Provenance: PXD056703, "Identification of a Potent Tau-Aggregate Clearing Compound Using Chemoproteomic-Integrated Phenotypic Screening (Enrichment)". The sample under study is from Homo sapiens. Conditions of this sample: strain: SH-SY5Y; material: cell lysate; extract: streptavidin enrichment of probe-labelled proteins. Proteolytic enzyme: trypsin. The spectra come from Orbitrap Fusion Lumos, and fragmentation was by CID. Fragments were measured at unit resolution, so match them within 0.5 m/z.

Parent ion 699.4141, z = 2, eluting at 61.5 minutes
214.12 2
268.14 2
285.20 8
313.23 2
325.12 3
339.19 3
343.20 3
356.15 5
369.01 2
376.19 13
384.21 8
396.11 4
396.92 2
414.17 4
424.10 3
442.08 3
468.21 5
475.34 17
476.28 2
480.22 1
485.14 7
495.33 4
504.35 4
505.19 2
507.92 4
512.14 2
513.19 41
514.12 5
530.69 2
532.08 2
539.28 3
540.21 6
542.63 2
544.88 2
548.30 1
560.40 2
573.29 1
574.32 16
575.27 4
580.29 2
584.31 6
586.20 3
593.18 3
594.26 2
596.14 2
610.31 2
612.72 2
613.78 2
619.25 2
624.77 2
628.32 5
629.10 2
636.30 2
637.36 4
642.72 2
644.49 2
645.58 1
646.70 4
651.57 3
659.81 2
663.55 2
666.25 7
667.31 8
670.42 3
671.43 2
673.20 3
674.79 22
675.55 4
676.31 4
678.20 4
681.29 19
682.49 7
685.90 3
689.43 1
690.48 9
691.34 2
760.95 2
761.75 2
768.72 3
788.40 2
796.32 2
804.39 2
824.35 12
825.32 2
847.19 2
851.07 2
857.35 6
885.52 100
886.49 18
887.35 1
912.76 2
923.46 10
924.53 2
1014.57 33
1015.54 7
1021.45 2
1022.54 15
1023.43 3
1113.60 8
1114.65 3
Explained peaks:
376.19: y1 +K(+229.16)
475.34: y2 +V
574.32: y3 +V
788.40: y5 +DV
885.52: y6 +P
1014.57: y7 +E
1113.60: y8 +V
214.12: b3 +AAA
285.20: b4 +A
384.21: b5 +V
513.19: b6 +E
610.31: b7 +P
824.35: b9 +DV
923.46: b10 +V
1022.54: b11 +V
356.15: a5
690.48: precursor-H2O 2+
476.28: y2 M+1
514.12: b6 M+1
575.27: y3 M+1
825.32: b9 M+1
886.49: y6 M+1
924.53: b10 M+1
1015.54: y7 M+1
1023.43: b11 M+1
1114.65: y8 M+1
Peptide: AAAAVEPDVVVK(+229.16) [99%]
Mods: a TMT 6/10/11-plex tag on K12
Calculated mass: 1396.8129 Da
Intensity explained: 59%
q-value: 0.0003
Protein: Selenoprotein S (SELENOS, Q9BQE4)
Species: Homo sapiens
Precursor neutral mass: 1396.814 Da
Order taken from the database: D8-V9